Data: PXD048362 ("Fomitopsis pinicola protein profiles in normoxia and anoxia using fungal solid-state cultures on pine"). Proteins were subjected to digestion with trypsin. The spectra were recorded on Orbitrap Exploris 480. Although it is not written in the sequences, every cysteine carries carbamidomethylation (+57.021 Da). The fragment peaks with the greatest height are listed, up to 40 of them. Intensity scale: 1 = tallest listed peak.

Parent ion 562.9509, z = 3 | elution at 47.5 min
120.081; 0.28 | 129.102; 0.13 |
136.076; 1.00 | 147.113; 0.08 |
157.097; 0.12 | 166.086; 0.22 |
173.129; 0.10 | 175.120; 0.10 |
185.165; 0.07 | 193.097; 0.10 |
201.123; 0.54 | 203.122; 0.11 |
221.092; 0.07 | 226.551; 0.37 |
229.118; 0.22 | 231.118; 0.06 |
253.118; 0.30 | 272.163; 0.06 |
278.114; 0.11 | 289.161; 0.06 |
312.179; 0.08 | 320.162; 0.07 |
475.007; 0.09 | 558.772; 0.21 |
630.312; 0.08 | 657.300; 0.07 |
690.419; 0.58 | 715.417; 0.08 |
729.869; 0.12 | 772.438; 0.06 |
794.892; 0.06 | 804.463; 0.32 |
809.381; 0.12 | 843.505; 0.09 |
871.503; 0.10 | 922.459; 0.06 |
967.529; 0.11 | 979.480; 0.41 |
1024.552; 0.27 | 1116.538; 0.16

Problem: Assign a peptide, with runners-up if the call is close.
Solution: VESIAAHGINCFVNR
P(correct): 99%

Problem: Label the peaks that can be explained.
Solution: immonium F 120.081, y1 175.120, a2 201.123, b2 229.118, int. SIA 272.163, y2 289.161, y9++ 558.772, y13++ 729.869, y6 809.381, y7 922.459, y8 979.480, y9 1116.538

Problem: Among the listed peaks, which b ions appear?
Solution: b2.

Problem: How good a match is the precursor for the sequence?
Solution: The error is +0.1 ppm, given a calculated m/z of 562.9509.